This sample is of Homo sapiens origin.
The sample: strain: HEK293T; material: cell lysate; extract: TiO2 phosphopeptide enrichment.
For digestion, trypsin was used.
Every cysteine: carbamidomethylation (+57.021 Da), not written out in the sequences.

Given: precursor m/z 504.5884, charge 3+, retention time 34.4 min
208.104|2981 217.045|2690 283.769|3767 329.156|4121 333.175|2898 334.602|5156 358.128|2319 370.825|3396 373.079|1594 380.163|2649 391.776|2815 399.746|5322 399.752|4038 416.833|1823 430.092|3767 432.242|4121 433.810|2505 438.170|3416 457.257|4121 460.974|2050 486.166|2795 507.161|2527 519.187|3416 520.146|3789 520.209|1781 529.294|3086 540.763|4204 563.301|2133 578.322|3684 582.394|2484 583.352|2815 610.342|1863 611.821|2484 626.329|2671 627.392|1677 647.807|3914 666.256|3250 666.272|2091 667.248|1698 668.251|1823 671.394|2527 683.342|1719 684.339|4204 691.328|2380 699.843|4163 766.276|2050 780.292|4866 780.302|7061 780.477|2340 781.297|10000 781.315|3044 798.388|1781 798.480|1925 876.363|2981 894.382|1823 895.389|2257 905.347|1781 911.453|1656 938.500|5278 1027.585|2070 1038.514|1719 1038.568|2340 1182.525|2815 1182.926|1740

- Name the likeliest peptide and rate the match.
  IY[Phospho]ELDLRPVDAK
Match probability: 0.99

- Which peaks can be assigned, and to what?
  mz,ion
333.175,y3
399.746,y7^2
432.242,y4
457.257,y8^2
486.166,b3
529.294,y5
540.763,b8^2
578.322,y10^2
647.807,b10^2
691.328,y11-NH3^2
699.843,y11^2
780.477,y7-H2O
798.480,y7

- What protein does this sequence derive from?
  Rho GTPase-activating protein 5 (ARHGAP5, Q13017), residues 629 to 640.

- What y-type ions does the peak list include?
  y3, y4, y5, y7, y8, y10 and y11.

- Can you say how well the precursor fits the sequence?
  The mass error is +0.1 ppm, as the calculated m/z is 504.5884.